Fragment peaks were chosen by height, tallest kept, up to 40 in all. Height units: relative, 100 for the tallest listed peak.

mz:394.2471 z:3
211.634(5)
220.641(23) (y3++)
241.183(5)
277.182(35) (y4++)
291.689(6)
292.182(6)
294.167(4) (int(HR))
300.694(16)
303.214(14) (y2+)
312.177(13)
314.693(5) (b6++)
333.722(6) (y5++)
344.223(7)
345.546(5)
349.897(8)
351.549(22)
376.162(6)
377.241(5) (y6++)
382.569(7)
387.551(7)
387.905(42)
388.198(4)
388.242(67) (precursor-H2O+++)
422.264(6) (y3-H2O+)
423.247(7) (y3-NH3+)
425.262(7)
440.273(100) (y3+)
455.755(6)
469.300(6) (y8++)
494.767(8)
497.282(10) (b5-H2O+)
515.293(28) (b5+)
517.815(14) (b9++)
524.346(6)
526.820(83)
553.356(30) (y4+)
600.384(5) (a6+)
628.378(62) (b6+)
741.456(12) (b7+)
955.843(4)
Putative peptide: SRIASLLHRK
Certainty: 99%
PTMs: none | Formula: C51H93N19O13 | Precursor error: -0.5 ppm | Share of listed intensity explained: 62% | Backbone bonds with an ion: 7 of 9 | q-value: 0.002 | Source protein: Cell division cycle 5-like protein (CDC5L, Q99459) | Position in protein: 32-41 | Taxon: Homo sapiens | Precursor neutral mass: 1179.719 Da | Residues the ladder does not order: S1-R2, I3-A4

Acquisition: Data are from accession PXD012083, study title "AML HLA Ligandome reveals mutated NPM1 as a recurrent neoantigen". Sample: Homo sapiens. The sample: material: peripheral blood mononuclear cells; clinical group: acute myeloid leukemia; extract: HLA-bound peptides (immunoprecipitation). Digestion protocol: none (no protease). Fragmentation: CID.